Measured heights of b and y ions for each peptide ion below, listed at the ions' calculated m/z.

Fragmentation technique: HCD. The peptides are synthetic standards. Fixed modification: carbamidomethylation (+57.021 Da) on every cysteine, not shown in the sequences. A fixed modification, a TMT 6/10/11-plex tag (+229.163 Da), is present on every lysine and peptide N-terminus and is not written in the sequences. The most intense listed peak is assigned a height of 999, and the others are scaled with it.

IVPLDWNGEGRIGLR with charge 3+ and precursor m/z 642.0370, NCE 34
175.119 410 y1
288.203 20 y2
336.219 160 y6++
343.254 440 b1
345.224 50 y3
429.251 40 y8++
442.323 549 b2
458.309 70 y4
539.375 20 b3
579.312 999 y10++
636.826 30 y11++
652.460 60 b4
671.431 40 y6
733.901 70 b11++
741.894 340 y13++
767.486 629 b5
791.428 150 y14++
818.954 50 b13++
857.495 50 y8
875.496 110 b14++
953.566 50 b6
1466.795 30 b11

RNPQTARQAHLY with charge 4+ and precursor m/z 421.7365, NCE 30
182.081 80 y1
250.661 20 b2++
295.165 40 y2
351.875 10 b7+++
394.562 10 b8+++
418.241 80 b9+++
449.259 70 b6++
463.927 999 b10+++
501.622 110 b11+++
626.857 40 b9++
695.387 60 b10++

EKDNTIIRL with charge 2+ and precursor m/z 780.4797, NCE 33
288.203 100 y2
359.213 100 b1
401.287 70 y3
473.274 30 b4++
514.371 40 y4
523.798 180 b5++
580.340 430 b6++
601.377 330 y8++
615.419 30 y5
636.882 290 b7++
714.932 609 b8++
729.462 999 y6
831.498 889 b3
844.489 80 y7
945.541 30 b4
1046.588 60 b5
1159.672 50 b6
1201.747 70 y8
1272.756 50 b7

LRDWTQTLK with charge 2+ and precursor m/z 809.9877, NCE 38
343.254 140 b1
376.276 999 y1
489.360 220 y2
499.355 170 b2
590.407 230 y3
614.382 420 b3
718.466 190 y4
819.514 140 y5
1005.593 230 y6
1120.620 130 y7

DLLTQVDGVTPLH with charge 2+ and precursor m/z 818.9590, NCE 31
156.077 999 y1
269.161 80 y2
345.197 80 b1
366.214 809 y3
458.281 90 b2
467.261 200 y4
571.365 160 b3
623.351 140 y6
672.413 90 b4
738.378 30 y7
800.472 150 b5
837.446 10 y8
899.540 160 b6
1014.567 290 b7
1066.553 20 y10
1071.588 140 b8
1170.657 230 b9
1271.704 300 b10
1292.721 10 y12
1481.841 100 b12

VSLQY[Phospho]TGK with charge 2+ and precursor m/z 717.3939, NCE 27
329.239 999 b1
376.276 210 y1
416.271 370 b2
433.297 160 y2
529.355 350 b3
534.345 130 y3
657.413 190 b4
777.375 210 y4
900.443 90 b5
905.433 110 y5
1001.491 70 b6
1018.517 190 y6
1105.549 699 y7